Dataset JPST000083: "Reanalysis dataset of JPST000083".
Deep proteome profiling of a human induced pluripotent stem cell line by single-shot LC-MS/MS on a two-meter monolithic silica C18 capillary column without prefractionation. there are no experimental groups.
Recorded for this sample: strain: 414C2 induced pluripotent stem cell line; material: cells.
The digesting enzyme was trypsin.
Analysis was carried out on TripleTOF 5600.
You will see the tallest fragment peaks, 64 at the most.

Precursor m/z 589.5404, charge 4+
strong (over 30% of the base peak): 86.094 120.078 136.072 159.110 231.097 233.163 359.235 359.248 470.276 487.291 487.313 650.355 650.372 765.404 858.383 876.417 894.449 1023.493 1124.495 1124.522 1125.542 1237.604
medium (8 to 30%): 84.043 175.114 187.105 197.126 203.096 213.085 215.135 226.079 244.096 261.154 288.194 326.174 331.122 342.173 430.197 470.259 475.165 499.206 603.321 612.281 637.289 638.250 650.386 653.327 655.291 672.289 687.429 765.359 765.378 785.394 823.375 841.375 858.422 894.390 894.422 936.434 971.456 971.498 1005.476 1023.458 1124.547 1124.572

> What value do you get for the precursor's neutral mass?
Mass (neutral) 2354.132 Da, computed as (m/z − 1.00728) × 4.

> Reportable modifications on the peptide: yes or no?
No modification to report.

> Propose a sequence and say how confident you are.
{"SVNESLNNLFITEEDYQALR": "secure, 99%"}

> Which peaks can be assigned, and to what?
imm. E-H2O (84.043) | imm. L/I (86.094) | imm. F (120.078) | imm. Y (136.072) | a2 (159.110) | y1 (175.114) | b2 (187.105) | internal IT-H2O (197.126) | internal IT (215.135) | y2 (288.194) | internal NES (331.122) | internal LNN (342.173) | y3 (359.235) | b4 (430.197) | y4-NH3 (470.276) | y4 (487.291) | b5-H2O (499.206) | b6-H2O (612.281) | y5 (650.355) | y6 (765.378) | b8-NH3 (841.375) | b8 (858.383) | y7-H2O (876.417) | y7 (894.422) | b9 (971.456) | y8 (1023.458) | y9 (1124.522) | y19-H2O^2+ (1125.542) | y10 (1237.604)

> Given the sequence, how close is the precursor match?
-2.8 ppm, based on a calculated m/z of 589.5420.

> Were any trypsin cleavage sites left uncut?
No missed sites.

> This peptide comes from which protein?
Clathrin heavy chain 1 (CLTC, Q00610), residues 1462 to 1481.